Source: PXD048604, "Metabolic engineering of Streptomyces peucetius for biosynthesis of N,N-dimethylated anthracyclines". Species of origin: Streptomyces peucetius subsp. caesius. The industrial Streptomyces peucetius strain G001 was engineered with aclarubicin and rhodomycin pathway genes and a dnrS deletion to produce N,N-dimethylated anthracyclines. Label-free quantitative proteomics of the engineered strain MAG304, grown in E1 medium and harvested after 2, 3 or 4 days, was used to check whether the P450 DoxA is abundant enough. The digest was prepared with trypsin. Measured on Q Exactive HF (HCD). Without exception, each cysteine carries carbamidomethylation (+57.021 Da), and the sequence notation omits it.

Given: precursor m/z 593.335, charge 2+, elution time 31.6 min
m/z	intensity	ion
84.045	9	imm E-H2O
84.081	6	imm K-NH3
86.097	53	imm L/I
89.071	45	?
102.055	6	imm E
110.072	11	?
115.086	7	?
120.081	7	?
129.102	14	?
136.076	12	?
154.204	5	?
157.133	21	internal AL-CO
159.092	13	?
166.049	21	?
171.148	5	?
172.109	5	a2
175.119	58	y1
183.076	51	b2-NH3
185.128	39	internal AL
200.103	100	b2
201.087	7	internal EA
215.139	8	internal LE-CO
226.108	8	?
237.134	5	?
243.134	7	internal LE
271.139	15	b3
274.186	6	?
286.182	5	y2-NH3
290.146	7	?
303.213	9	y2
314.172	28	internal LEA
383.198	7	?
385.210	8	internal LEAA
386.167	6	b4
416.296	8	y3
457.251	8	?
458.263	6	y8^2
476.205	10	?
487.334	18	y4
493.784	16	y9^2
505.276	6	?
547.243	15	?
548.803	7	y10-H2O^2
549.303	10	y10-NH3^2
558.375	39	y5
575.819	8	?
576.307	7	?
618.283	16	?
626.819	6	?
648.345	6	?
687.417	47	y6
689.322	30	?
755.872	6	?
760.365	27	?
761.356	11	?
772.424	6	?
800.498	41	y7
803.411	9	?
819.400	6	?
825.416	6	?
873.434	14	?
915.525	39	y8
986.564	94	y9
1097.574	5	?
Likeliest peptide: AQADLEAALKR [99%]
PTMs: none; Bond coverage: 9 of 10; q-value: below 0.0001; Protein's organism: Streptomyces peucetius; Precursor neutral mass: 1184.655 Da; Order not shown by the fragments: A1-Q2